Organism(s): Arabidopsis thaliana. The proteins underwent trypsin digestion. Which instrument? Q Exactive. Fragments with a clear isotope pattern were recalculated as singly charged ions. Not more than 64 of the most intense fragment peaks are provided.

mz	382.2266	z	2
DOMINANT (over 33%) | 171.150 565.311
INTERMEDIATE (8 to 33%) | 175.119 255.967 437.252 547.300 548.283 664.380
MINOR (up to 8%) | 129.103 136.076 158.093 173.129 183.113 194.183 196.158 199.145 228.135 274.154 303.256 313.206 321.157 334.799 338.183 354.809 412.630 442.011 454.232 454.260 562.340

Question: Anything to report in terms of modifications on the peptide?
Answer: None to report.

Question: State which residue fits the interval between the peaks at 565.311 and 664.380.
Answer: The residue mass of valine (V) is 99.068, which matches the gap of 99.069.

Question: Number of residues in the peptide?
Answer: Its length is 7 residues.

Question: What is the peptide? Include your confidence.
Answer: VVGFSVR 90%

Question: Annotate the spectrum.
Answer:
ion	m/z
y1	175.12
y5	565.31
y6	664.38
b2	199.15
y1-NH3	158.09
y5-H2O	547.30
y5-NH3	548.28
y5-H2O++	274.15
a2	171.15

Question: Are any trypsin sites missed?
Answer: No missed sites.